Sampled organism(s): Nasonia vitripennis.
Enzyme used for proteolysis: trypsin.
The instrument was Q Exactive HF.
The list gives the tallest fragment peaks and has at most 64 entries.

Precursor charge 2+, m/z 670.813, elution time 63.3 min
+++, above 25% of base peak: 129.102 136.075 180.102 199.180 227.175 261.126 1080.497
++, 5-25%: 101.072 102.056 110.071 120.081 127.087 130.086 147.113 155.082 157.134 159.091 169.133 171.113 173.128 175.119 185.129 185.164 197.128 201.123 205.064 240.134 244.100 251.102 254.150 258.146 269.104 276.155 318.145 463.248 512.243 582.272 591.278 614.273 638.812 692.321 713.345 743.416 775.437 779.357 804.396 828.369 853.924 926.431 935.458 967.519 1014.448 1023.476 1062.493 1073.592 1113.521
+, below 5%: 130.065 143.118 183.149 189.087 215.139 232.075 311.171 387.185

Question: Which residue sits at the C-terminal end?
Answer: K, that is, lysine.

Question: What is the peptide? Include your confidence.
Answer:
1. LM(+15.99)GPFSTWEEK (99%)

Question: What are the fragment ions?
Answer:
147.113 → y1
276.155 → y2
591.278 → y4
692.321 → y5
779.357 → y6
926.431 → y7
1023.476 → y8
512.243 → y8^2+
1080.497 → y9
614.273 → y10^2+
261.126 → b2
318.145 → b3
129.102 → y1-H2O
130.086 → y1-NH3
258.146 → y2-H2O
387.185 → y3-H2O
1062.493 → y9-H2O
582.272 → y10-CH4SO^2+
197.128 → b2-CH4SO
254.150 → b3-CH4SO
638.812 → precursor-CH4SO^2+
102.056 → E immonium
120.081 → F immonium
159.091 → W immonium